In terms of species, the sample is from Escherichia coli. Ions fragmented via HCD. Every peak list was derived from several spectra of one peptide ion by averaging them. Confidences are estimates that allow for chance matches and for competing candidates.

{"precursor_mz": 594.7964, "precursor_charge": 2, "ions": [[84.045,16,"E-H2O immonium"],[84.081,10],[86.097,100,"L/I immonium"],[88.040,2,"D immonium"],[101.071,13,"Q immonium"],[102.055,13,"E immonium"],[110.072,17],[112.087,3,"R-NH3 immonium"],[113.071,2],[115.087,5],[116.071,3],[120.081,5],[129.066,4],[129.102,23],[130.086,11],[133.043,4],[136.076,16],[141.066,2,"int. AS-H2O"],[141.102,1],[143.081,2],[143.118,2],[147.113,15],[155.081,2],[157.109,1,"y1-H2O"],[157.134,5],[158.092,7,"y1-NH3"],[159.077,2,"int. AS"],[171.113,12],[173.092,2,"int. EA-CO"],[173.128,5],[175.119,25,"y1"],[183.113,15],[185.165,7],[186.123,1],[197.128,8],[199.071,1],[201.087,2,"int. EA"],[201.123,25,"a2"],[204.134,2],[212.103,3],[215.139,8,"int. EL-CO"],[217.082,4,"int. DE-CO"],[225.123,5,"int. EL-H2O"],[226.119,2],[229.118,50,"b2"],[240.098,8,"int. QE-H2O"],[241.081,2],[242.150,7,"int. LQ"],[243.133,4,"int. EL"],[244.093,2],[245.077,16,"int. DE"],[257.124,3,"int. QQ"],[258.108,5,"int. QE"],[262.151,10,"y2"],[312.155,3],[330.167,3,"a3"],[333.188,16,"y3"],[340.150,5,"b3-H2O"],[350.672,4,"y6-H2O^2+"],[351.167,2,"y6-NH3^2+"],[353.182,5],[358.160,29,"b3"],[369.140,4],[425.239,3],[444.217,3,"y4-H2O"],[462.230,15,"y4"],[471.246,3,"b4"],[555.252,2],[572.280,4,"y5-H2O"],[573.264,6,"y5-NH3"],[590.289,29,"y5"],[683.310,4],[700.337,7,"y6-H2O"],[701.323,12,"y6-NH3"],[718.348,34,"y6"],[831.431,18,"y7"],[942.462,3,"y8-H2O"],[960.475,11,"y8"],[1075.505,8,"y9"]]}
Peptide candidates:
  LDELQQEASR - 99%
Calculated monoisotopic mass: 1187.5782 Da | Share of listed intensity explained: 72% | Stretches of unproven order: none